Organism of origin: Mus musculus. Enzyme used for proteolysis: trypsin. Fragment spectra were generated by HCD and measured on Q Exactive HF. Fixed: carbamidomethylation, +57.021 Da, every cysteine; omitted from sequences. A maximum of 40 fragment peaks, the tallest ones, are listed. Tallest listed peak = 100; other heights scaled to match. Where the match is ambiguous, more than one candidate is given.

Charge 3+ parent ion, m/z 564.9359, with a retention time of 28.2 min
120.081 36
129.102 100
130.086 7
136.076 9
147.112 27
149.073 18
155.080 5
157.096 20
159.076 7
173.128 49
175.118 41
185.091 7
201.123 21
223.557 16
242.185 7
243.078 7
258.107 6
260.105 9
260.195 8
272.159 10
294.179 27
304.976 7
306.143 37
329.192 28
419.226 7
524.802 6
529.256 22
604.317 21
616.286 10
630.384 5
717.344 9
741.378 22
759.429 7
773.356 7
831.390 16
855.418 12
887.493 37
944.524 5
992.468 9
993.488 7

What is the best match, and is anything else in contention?
MQAEQLHNHFQPGR
ID confidence: secure

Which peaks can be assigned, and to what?
175.12 (y1+) | 120.08 (F immonium) | 329.19 (y3+) | 741.38 (y6+) | 604.32 (y5+) | 855.42 (y7+) | 992.47 (y8+) | 717.34 (y12++) | 260.11 (b2+) | 243.08 (b2-NH3+)

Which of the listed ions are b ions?
b2.

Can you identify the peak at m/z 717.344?
The ion y12++ gives the peak at m/z 717.344; it corresponds to the last 12 residues (AEQLHNHFQPGR), charge 2+.

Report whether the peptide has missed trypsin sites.
None were missed.

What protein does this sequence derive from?
Tafazzin (Tafazzin, Q91WF0), residues 249 to 262.